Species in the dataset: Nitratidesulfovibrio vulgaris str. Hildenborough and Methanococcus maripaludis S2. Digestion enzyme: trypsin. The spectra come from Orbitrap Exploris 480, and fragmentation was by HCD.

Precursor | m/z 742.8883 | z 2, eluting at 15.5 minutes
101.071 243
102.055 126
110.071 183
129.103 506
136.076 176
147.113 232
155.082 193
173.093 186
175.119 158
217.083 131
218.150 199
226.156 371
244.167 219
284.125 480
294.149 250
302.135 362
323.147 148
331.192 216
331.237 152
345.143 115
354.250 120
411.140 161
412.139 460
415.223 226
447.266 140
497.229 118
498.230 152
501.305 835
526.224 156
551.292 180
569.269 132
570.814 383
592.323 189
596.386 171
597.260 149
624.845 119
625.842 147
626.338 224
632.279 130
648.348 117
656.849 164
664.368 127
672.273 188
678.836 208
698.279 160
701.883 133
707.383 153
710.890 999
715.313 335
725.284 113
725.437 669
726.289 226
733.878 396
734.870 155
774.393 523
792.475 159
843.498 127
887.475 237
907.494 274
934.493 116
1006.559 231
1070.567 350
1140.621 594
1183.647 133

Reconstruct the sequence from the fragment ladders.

The precursor appears at m/z 742.8883 with charge 2+; its neutral mass is 1483.762 Da.

From a start of water plus a proton (19.018), the y ions read from the C-terminal end:
y1 147.113: +128.095 = K
y2 294.149: +147.036 = M(+15.99)
y4 551.292: +257.143 = a mass that would fit E + K, or R + T
y5 664.368: +113.076 = L/I
y6 792.475: +128.107 = K
y7 907.494: +115.019 = D
y8 1070.567: +163.073 = Y
y9 1183.647: +113.080 = L/I
Last y ion to MH+: 301.12 = a mass that would fit D + W

Take a proton (1.007) as the start and read the b series from the N-terminus:
b2 173.093: +172.086 = a mass that would fit A + T
b3 302.135: +129.042 = E
b4 415.223: +113.088 = L/I
b(n) 934.493: +519.270 = a stretch of undetermined residues

Result: [172.086 Da]ELYDKL[257.143 Da]M(ox)K, incomplete where a mass is shown. Each L may be isoleucine.

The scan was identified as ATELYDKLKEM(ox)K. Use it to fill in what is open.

- AT: calculated 172.085, observed 172.086
- KE: calculated 257.138, observed 257.143
Peptide mass: 1483.759 Da (calculated).

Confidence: high
Fragment matches:
- 710.890: parent-CH4SO++
- 129.103: y1-H2O+
- 284.125: b3-H2O+
- 733.878: parent-H2O++
- 302.135: b3+
- 1070.567: y8+
- 907.494: y7+
- 294.149: y2+
- 147.113: y1+
- 1006.559: y8-CH4SO+
- 415.223: b4+
- 155.082: b2-H2O+
- 592.323: y9++
- 173.093: b2+
- 551.292: y4+
- 136.076: immonium Y
- 656.849: y10++
- 792.475: y6+
- 1183.647: y9+
- 664.368: y5+
- 843.498: y7-CH4SO+
- 102.055: immonium E
- 624.845: y10-CH4SO++
- 934.493: b8+
Another precursor seems to contribute: SQQPGVLPENMKR/2 at m/z 742.39, with y1+ 175.119, b5+ 498.230, y6+ 774.393, y7+ 887.475, y10+ 1140.621